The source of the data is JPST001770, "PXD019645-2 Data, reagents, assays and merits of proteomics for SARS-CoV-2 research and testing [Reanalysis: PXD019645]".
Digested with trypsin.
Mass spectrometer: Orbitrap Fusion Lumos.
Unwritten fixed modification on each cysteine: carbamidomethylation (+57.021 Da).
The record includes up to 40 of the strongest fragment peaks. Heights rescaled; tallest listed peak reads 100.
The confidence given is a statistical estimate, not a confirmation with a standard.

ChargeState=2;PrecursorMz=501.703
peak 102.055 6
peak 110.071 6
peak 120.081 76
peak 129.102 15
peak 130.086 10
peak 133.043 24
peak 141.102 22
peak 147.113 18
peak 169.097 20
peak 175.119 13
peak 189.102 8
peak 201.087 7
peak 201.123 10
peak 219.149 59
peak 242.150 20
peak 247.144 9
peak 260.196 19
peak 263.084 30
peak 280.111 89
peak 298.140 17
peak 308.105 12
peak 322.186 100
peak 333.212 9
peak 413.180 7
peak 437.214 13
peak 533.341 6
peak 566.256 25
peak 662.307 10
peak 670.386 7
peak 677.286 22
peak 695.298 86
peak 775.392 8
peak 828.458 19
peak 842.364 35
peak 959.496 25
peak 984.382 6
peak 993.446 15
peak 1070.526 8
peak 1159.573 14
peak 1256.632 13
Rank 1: CFEEDFR 0.99
Mods: only the fixed ones | Elemental formula: C43H59N11O15S | Share of listed intensity explained: 54% | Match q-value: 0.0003 | Neutral mass: 1001.391 Da | Order not fixed by the main ion series: none
Assigned peaks:
Imm-E: 102.055
Imm-F: 120.081
a_1: 133.043
y_1: 175.119
a_2: 280.111
b_2: 308.105
y_2: 322.186
y_3: 437.214
y_4: 566.256
y_5-18: 677.286
y_5: 695.298
y_6: 842.364